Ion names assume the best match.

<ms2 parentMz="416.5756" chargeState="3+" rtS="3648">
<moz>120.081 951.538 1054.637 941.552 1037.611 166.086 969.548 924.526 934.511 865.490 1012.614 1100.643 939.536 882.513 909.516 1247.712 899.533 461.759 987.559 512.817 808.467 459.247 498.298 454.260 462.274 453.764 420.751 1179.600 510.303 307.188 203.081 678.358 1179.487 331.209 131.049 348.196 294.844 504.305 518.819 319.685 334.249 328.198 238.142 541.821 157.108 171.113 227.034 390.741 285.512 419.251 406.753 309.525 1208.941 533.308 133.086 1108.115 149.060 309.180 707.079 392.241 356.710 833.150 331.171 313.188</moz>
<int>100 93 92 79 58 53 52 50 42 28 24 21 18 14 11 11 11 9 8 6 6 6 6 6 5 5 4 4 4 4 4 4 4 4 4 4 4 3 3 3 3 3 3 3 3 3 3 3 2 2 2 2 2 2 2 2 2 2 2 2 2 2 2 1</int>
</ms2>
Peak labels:
ion	m/z
y1+ +F	166.086
b2++ +RR	157.108
b4++ +WR	328.198
b5++ +G	356.710
b7+ +LG	882.513
b8+ +S	969.548
b9++ +L	541.821
b4-NH3++	319.685
b6-NH3+	808.467
b7-NH3+	865.490
b8-H2O+	951.538
b9-NH3++	533.308
a8+	941.552
p+	1247.712
internal-GL	171.113
imm. F	120.081
Proposed sequence: RRWRGLGSLF [secure]
PTMs: none; Calculated mass: 1246.7047 Da; Precursor mass error: +0.2 ppm; Matched intensity: 49%; Taxon: Homo sapiens; Precursor neutral mass: 1246.705 Da

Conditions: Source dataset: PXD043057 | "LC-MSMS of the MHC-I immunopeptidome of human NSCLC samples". The sample comes from Homo sapiens. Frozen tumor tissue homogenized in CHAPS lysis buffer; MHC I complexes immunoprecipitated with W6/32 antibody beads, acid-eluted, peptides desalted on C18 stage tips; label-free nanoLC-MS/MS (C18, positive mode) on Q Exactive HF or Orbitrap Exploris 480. Conditions of this sample: material: lung tumor tissue; clinical group: non-small cell lung carcinoma; extract: MHC class I immunoprecipitation (W6/32), eluted peptides. The peptides were analyzed without enzymatic digestion.